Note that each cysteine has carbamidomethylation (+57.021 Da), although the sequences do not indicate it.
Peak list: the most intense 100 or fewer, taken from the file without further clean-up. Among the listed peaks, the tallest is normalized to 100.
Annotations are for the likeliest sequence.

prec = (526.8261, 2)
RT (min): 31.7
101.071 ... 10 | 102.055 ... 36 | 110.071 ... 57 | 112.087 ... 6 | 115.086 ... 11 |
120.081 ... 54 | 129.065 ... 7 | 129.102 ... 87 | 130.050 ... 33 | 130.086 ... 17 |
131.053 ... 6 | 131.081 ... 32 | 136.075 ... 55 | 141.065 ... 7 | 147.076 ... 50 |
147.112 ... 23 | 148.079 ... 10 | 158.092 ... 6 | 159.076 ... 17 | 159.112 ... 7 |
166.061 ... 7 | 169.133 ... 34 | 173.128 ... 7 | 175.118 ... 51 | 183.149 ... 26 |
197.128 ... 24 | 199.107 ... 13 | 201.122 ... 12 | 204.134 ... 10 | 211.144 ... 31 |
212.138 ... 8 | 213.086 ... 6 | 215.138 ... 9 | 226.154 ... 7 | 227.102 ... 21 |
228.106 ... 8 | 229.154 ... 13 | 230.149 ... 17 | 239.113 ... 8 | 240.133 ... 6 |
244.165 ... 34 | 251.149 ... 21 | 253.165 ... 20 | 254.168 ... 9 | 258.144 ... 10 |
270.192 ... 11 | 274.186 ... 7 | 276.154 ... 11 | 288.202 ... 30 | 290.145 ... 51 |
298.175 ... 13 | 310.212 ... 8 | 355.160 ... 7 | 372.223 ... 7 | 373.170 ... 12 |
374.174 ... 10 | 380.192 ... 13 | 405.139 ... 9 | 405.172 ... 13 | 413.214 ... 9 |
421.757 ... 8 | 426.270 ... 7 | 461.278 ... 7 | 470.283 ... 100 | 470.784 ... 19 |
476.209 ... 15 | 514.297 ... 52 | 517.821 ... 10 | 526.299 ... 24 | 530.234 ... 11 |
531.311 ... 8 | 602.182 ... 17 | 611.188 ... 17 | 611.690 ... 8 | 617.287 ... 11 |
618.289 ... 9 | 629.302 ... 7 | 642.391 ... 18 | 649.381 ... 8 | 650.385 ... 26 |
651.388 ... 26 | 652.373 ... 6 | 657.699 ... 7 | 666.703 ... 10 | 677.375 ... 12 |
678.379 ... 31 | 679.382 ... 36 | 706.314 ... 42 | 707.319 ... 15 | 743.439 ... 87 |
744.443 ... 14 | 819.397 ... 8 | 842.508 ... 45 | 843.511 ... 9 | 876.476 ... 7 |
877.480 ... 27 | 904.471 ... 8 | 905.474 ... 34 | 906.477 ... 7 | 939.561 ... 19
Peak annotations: 175.118 is y_1 +R, 288.202 is y_2 +I, 514.297 is y_4 +PE, 642.391 is y_5 +K, 743.439 is y_6 +T, 372.223 is y_6 2+, 842.508 is y_7 +V, 421.757 is y_7 2+, 939.561 is y_8 +P, 470.283 is y_8 2+, 211.144 is b_2 +LP, 310.212 is b_3 +V, 158.092 is y_1-NH3, 270.192 is y_2-H2O, 461.278 is y_8-H2O 2+, 183.149 is a_2, 517.821 is parent-H2O 2+, 298.175 is int(PVT), 426.270 is int(PVTK), 102.055 is imm. E, 112.087 is imm. R-NH3, 470.784 is y_8 2+ isotope, 744.443 is y_6 isotope, 843.511 is y_7 isotope
Suggested sequence: LPVTKPEIR
Conf.: 99%
Modified residues: none; Monoisotopic mass: 1051.6390 Da; Intensity explained: 31%; Bond coverage: 7 of 8; Neutral mass: 1051.638 Da

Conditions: The proteins underwent trypsin digestion. Measured on Q Exactive HF-X.